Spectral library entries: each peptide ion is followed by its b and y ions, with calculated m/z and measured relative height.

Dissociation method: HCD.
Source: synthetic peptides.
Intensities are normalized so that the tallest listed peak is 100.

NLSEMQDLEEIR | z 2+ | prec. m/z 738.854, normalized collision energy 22
175.119 | 15.69 <y1>
228.134 | 69.04 <b2>
288.203 | 10.92 <y2>
315.166 | 11.02 <b3>
417.246 | 14.77 <y3>
444.209 | 13.61 <b4>
451.733 | 0.33 <y7++>
517.253 | 4.89 <y8++>
546.288 | 16.38 <y4>
575.249 | 9.23 <b5>
581.774 | 1.45 <y9++>
625.290 | 20.34 <y10++>
659.372 | 10.38 <y5>
681.832 | 11.47 <y11++>
703.308 | 6.49 <b6>
774.399 | 27.12 <y6>
818.335 | 4.34 <b7>
902.458 | 33.67 <y7>
931.419 | 3.94 <b8>
1033.498 | 38.13 <y8>
1060.462 | 3.83 <b9>
1162.541 | 31.67 <y9>
1189.504 | 3.34 <b10>
1249.573 | 100.00 <y10>
1302.588 | 4.98 <b11>
1362.657 | 0.49 <y11>

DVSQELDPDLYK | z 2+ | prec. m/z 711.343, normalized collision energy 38
147.113 | 16.82 <y1>
215.103 | 31.67 <b2>
302.135 | 4.81 <b3>
310.176 | 33.01 <y2>
423.260 | 22.16 <y3>
430.193 | 1.09 <b4>
538.287 | 6.62 <y4>
559.236 | 3.04 <b5>
635.340 | 100.00 <y5>
672.320 | 0.65 <b6>
750.367 | 13.26 <y6>
863.451 | 7.97 <y7>
992.494 | 8.28 <y8>
1207.584 | 3.22 <y10>

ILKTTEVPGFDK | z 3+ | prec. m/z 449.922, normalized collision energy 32
147.113 | 10.85 <y1>
227.175 | 5.49 <b2>
262.140 | 19.89 <y2>
282.145 | 56.45 <y5++>
331.679 | 0.50 <y6++>
343.708 | 2.56 <b6++>
355.270 | 2.38 <b3>
393.242 | 0.27 <b7++>
409.208 | 12.81 <y3>
456.318 | 3.50 <b4>
466.230 | 36.62 <y4>
557.366 | 1.82 <b5>
561.295 | 3.97 <y10++>
563.282 | 100.00 <y5>
601.327 | 3.00 <b11++>
617.838 | 0.91 <y11++>
662.351 | 4.45 <y6>
686.408 | 24.21 <b6>
785.477 | 2.69 <b7>
791.393 | 0.84 <y7>
892.441 | 2.00 <y8>
993.489 | 4.83 <y9>

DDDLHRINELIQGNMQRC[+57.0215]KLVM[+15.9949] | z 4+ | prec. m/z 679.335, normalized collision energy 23
166.053 | 100.00 <y1>
231.061 | 13.42 <b2>
265.122 | 12.34 <y2>
346.088 | 24.44 <b3>
376.670 | 9.99 <b6++>
433.212 | 18.13 <b7++>
459.172 | 5.03 <b4>
490.233 | 15.36 <b8++>
498.584 | 6.47 <y12+++>
554.755 | 42.60 <b9++>
596.231 | 6.88 <b5>
611.297 | 61.23 <b10++>
626.802 | 21.61 <y10++>
667.839 | 41.02 <b11++>
690.831 | 52.69 <y11++>
707.036 | 34.45 <y17+++>
731.868 | 11.82 <b12++>
747.373 | 46.97 <y12++>
752.722 | 52.83 <y18+++>
790.417 | 22.94 <y19+++>
803.915 | 17.58 <y13++>
817.400 | 15.58 <b14++>
817.406 | 15.58 <b20+++>
828.759 | 14.11 <y20+++>
850.429 | 24.48 <b21+++>
925.458 | 16.96 <y15++>

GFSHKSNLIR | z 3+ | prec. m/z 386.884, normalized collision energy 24
175.119 | 56.45 <y1>
205.097 | 17.21 <b2>
288.203 | 22.94 <y2>
365.732 | 12.92 <y6++>
401.287 | 8.62 <y3>
434.262 | 40.28 <y7++>
436.225 | 6.06 <b8++>
477.778 | 100.00 <y8++>
515.330 | 9.26 <y4>
551.312 | 5.60 <y9++>
602.362 | 29.61 <y5>
730.457 | 33.94 <y6>